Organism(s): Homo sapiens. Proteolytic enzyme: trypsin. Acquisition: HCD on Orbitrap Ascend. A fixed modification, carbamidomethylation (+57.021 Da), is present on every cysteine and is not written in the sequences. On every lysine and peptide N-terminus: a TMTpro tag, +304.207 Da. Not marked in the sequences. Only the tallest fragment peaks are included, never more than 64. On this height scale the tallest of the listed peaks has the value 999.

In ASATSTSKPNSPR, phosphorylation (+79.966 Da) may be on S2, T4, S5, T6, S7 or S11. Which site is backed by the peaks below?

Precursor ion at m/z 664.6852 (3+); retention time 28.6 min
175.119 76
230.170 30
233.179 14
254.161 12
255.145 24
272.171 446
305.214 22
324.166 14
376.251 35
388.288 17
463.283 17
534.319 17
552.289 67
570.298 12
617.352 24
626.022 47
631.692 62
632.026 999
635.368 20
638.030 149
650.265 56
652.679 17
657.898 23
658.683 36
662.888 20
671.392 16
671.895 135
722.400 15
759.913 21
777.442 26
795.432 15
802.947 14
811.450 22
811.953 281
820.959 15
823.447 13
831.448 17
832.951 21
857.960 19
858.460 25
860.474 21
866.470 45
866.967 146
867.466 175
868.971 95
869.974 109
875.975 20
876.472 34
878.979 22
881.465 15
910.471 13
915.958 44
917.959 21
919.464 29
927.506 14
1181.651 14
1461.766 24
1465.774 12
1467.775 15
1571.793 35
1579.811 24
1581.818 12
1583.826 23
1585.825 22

Modified at S11: ASATSTSKPNS(ph)PR. S11, not S7, is consistent with y5 at 650.265, b8 2+ at 671.895 and b10 2+ at 777.442. y5 at 650.265, b8 2+ at 671.895 and b10 2+ at 777.442: consistent with S11, not with T6. A modification at S11 accounts for y5 at 650.265, b8 2+ at 671.895 and b10 2+ at 777.442, whereas one at S5 does not.

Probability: 99%
Labelled peaks:
632.026 → prec-H3PO4 3+
272.171 → y2
811.953 → b11-H3PO4 2+
671.895 → b8 2+
175.119 → y1
552.289 → y5-H3PO4
650.265 → y5
658.683 → prec-H2O 3+
376.251 → b1
777.442 → b10 2+
255.145 → y2-NH3
617.352 → b4-H2O
305.214 → cleaved tag
759.913 → y12-H3PO4 2+
860.474 → b12-H3PO4 2+
662.888 → b8-H2O 2+
635.368 → b4
534.319 → b3
463.283 → b2
722.400 → b5
823.447 → b6
910.471 → b7
254.161 → y2-H2O